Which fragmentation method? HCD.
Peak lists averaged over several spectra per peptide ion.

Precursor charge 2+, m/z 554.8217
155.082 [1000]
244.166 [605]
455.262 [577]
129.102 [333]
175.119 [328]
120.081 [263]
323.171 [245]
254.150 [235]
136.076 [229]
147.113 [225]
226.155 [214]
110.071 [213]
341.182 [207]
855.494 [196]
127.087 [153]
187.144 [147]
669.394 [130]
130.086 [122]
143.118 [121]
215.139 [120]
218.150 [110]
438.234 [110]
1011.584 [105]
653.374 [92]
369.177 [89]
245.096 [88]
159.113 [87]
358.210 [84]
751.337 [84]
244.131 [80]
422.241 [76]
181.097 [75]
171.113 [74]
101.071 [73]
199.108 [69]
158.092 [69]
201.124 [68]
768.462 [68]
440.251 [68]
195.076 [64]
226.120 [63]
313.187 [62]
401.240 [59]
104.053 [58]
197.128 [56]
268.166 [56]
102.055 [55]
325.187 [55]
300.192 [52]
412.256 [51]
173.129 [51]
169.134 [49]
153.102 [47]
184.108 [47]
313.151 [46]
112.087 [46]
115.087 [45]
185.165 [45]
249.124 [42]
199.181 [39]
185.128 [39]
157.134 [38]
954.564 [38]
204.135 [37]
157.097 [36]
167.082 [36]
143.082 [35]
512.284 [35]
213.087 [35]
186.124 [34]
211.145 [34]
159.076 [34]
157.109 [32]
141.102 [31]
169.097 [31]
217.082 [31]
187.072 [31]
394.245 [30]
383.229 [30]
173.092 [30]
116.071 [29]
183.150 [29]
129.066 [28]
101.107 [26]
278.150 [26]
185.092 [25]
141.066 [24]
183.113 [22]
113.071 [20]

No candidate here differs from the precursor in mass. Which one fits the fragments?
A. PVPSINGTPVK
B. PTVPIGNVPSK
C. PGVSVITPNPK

C (PGVSVITPNPK). b and y ions that find a matching peak: 3 for A, 3 for B and 13 for C.

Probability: 0.99
Explained peaks:
y1+	147.113
y2+	244.166
y3+	358.210
y4+	455.262
y6+	669.394
y7+	768.462
y8+	855.494
y9+	954.564
y10+	1011.584
b2+	155.082
b3+	254.150
b4+	341.182
b5+	440.251
y1-H2O+	129.102
y1-NH3+	130.086
y4-NH3+	438.234
b4-H2O+	323.171
b5-H2O+	422.241
a2+	127.087
a3+	226.155
a4+	313.187
a5+	412.256
internal GV	157.097
internal TP-CO	171.113
internal TP-H2O	181.097
internal IT-CO	187.144
internal IT-H2O	197.128
internal TP	199.108
internal IT	215.139
internal GVS-H2O	226.120
internal GVS	244.131
internal SVI	300.192
internal TPN	313.151
internal SVIT	401.240
imm(K)	101.107